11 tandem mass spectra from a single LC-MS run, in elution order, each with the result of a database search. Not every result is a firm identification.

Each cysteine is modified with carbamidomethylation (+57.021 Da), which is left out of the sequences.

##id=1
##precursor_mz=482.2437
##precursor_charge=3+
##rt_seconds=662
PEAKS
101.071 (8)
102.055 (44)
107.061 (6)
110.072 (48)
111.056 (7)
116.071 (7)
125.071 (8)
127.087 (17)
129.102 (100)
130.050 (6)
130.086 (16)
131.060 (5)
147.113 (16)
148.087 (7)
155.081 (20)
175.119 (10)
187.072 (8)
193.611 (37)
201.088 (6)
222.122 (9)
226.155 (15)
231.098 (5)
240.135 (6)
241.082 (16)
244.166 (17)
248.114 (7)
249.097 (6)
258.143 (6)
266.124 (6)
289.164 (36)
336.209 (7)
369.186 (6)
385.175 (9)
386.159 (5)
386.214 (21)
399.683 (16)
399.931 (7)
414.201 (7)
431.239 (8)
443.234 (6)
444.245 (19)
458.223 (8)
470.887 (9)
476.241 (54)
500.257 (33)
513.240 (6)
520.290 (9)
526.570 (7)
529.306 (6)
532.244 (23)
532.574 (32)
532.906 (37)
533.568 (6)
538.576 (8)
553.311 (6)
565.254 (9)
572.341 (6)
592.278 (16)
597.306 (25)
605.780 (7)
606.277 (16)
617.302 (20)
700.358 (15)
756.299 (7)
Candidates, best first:
  EEEEKEVKEAPK, probability 90%
Mods: none | Theoretical neutral mass: 1443.7093 Da | Precursor mass error: -0.0 ppm | Intensity explained: 35% | Order taken from the database: E1-E6, E9-A10
Peak identities:
a1 102.06
y1-H2O 129.10
y1-NH3 130.09
y1 147.11
y2-H2O 226.16
a2 231.10
b2-H2O 241.08
y2 244.17
y6(2+) 336.21
y4 444.25
prec-H2O(3+) 476.24
y9-H2O(2+) 520.29
y5 572.34
b10-H2O(2+) 592.28
b6-H2O 756.30

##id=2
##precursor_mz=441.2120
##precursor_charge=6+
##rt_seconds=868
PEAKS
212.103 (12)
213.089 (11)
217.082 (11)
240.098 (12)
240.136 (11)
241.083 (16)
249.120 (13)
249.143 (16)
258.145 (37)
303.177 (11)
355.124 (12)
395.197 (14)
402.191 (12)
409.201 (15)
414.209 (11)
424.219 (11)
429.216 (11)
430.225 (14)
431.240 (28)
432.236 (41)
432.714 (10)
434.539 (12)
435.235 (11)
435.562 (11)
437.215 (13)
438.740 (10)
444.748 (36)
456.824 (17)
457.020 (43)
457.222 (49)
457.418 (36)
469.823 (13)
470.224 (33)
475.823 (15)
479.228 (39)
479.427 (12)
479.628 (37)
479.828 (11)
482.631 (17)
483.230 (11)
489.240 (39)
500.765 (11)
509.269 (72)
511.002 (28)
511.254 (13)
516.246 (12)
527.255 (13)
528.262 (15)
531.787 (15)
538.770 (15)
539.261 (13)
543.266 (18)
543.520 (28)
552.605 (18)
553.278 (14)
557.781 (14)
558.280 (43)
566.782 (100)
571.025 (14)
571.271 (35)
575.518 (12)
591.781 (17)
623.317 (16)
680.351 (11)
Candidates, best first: not identified

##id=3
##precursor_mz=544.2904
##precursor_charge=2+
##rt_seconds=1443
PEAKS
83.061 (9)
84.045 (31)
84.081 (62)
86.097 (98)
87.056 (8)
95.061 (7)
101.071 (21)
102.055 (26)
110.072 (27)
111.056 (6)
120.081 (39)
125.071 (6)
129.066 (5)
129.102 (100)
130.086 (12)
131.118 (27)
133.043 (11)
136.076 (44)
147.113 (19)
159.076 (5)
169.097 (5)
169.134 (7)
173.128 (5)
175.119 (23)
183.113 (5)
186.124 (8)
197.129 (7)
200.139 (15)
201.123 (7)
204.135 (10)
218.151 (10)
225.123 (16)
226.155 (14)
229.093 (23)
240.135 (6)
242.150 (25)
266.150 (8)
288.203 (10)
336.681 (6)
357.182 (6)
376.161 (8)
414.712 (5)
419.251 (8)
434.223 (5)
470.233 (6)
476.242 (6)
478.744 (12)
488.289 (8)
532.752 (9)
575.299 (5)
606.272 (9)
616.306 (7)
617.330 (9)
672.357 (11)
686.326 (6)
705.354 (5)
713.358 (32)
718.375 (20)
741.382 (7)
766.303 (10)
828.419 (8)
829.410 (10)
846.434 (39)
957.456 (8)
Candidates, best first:
  LQQTEAELR, probability 95%
Mods: none | Theoretical neutral mass: 1086.5669 Da | Precursor mass error: -0.6 ppm | Intensity explained: 36% | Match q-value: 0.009 | Order taken from the database: L1-Q2, A6-E7
Peak identities:
immonium E-H2O 84.05
immonium L/I 86.10
immonium Q 101.07
immonium E 102.06
y1 175.12
b2-NH3 225.12
b2 242.15
y2 288.20
y7-H2O(2+) 414.71
y8-H2O(2+) 478.74
y4 488.29
y5 617.33
y6 718.38
y7-H2O 828.42
y7-NH3 829.41
y7 846.43
y8-NH3 957.46

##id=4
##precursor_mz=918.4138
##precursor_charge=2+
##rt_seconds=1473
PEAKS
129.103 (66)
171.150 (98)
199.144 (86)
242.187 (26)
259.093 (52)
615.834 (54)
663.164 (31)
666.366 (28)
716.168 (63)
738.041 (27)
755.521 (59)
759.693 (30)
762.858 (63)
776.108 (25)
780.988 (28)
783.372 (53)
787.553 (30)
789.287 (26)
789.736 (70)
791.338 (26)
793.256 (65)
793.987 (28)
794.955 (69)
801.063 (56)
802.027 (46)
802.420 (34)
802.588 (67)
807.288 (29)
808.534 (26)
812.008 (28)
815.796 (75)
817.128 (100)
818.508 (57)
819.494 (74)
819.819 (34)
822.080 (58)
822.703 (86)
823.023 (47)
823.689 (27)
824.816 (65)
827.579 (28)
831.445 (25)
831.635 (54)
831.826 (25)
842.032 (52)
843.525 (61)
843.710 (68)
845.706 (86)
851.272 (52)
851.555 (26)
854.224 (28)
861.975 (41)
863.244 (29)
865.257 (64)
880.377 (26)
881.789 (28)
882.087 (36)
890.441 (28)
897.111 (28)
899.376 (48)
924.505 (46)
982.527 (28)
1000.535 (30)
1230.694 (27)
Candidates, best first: unknown

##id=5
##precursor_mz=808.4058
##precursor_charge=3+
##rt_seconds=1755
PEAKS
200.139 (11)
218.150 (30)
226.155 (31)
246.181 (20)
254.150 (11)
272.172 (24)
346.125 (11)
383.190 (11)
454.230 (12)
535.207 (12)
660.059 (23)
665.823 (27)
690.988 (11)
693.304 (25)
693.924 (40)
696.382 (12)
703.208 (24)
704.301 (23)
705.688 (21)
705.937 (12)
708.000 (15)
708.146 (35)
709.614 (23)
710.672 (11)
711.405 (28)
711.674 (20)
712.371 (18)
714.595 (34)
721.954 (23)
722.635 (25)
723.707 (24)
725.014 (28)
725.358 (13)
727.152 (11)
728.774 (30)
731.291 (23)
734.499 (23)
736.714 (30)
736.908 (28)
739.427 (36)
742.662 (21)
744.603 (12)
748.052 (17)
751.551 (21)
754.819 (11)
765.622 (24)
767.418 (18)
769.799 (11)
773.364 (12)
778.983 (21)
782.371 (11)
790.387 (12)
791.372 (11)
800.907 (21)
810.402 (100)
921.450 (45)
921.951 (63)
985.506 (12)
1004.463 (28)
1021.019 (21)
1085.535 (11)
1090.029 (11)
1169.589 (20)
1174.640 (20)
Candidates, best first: no peptide assigned

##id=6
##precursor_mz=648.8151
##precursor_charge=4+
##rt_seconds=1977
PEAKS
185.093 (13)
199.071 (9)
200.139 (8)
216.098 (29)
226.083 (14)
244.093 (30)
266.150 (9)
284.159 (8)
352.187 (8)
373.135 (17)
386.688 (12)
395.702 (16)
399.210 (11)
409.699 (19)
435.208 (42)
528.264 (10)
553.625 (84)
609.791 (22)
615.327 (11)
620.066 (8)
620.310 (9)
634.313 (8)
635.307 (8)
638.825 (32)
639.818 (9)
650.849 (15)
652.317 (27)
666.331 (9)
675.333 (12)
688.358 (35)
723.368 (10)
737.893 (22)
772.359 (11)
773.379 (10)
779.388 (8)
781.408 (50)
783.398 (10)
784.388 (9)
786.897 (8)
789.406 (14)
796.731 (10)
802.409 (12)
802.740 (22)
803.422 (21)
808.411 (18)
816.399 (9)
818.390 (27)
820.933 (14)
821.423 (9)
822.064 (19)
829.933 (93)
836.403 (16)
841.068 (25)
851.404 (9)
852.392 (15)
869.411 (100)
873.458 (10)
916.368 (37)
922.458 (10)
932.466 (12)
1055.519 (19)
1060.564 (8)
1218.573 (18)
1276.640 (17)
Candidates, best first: unassigned

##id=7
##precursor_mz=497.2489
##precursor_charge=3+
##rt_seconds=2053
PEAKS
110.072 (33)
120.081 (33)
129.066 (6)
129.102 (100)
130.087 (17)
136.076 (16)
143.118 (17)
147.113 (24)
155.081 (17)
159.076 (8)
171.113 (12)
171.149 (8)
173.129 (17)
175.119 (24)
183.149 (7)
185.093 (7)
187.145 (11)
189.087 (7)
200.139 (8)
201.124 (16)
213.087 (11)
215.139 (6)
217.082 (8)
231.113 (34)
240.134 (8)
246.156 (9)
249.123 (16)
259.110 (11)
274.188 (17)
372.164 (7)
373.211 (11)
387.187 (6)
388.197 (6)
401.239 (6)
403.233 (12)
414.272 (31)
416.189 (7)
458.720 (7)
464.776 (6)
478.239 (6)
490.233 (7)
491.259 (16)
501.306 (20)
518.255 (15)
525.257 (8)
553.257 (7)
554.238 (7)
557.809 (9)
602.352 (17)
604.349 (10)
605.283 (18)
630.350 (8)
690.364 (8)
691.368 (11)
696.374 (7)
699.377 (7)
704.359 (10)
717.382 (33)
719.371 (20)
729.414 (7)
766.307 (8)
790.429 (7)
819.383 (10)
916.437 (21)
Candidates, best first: no reliable match

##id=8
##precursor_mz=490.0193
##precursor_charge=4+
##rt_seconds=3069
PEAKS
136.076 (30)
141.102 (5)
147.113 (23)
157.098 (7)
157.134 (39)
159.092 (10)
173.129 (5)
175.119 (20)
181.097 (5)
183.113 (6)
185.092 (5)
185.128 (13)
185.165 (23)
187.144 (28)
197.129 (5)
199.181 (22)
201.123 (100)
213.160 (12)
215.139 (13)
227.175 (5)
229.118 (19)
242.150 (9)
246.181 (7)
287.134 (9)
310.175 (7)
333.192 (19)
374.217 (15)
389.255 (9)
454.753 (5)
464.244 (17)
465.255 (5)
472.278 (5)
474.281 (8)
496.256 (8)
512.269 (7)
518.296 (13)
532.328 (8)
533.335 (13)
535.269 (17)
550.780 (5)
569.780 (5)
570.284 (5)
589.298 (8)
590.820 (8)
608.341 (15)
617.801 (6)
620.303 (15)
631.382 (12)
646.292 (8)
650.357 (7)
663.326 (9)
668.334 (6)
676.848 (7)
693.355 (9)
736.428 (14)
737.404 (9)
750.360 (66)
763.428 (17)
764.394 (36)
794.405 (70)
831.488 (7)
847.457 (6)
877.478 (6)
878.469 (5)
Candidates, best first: no peptide assigned

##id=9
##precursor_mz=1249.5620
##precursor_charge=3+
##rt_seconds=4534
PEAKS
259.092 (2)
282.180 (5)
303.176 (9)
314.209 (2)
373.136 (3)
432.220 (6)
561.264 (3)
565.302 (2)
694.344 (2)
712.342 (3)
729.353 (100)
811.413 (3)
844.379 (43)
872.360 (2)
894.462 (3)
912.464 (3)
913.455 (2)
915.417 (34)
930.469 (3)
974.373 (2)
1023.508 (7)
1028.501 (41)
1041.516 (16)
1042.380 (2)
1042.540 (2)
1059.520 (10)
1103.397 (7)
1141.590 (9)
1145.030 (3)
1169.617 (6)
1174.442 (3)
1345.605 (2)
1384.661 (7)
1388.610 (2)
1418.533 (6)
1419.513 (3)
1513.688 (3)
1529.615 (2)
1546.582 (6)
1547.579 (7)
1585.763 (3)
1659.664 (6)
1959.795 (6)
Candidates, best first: no reliable match

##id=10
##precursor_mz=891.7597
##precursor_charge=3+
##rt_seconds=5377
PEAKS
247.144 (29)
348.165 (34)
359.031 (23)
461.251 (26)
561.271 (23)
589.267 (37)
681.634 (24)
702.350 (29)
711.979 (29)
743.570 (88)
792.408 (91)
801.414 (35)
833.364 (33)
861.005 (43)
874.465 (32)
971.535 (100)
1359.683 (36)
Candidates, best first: no reliable match

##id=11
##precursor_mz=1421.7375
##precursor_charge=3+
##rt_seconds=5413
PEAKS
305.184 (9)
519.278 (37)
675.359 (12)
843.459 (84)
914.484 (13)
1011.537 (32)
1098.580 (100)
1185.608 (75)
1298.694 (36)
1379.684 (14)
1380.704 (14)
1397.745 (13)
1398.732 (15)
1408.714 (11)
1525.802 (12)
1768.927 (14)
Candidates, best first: unknown

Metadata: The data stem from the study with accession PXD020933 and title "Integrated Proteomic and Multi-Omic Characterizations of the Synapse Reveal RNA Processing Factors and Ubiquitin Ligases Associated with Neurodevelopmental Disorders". Species in the dataset: Homo sapiens and Mus musculus. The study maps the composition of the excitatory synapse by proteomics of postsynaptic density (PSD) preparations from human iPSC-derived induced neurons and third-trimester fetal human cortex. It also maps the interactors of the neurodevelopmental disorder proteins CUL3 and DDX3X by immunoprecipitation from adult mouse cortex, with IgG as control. For digestion, trypsin was used. These are HCD spectra acquired on Q Exactive.